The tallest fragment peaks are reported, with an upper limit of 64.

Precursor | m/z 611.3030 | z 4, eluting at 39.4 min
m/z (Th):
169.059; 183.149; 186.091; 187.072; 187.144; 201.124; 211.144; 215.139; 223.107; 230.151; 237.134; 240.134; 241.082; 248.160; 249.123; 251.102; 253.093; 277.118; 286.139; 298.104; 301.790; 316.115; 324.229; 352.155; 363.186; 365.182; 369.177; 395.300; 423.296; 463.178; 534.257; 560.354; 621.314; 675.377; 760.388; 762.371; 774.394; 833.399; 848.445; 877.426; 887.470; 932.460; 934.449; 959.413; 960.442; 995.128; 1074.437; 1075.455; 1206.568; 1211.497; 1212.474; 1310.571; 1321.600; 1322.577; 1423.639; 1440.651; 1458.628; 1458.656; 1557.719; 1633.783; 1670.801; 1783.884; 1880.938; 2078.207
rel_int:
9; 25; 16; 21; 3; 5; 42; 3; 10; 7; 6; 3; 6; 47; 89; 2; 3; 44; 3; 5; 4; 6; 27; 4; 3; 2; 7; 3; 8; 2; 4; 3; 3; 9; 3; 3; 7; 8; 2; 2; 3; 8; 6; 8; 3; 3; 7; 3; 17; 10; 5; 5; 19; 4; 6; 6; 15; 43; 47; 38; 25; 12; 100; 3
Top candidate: FEEGVPLIVHDGNTTAQRDDTK (confidence 0.99)
Mods: none; Molecular formula: C104H164N30O38; Precursor error: +0.3 ppm; Matched intensity: 76%; Backbone bonds with an ion: 14 of 21
Interpreted peaks: 1880.938 [y17], 249.123 [a2], 1557.719 [y14], 248.160 [y2], 277.118 [b2], 1458.656 [y13], 211.144 [int(PL)], 324.229 [int(PLI)], 183.149 [int(PL-CO)], 1670.801 [y15], 187.072 [int(EG)], 1321.600 [y12], 1206.568 [y11], 1783.884 [y16], 675.377 [int(PLIVHD)], 169.059 [int(EG-H2O)], 932.460 [y17-NH3²⁺], 423.296 [int(VPLI)], 833.399 [y7], 230.151 [y2-H2O], 316.115 [int(EEG)], 237.134 [int(VH)], 934.449 [y8], 1440.651 [y13-H2O], 298.104 [int(EEG-H2O)], 286.139 [int(EGV)], 363.186 [y3], 253.093 [int(HD)], 560.354 [int(PLIVH)], 762.371 [y6], 463.178 [b4]

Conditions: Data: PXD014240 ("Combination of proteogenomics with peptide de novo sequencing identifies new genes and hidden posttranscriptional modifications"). Species sampled: Sordaria macrospora. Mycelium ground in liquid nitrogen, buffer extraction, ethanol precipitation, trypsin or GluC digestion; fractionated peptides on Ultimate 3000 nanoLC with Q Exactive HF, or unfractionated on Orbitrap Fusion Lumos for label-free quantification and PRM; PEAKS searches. Recorded for this sample: strain: R19027 (wild type); genotype: wild type; genome: PRJNA391581; material: mycelium; time: 7 days; medium: BMM liquid medium; method: trypsin digestion, pH 8. Peptides were generated by digestion with trypsin.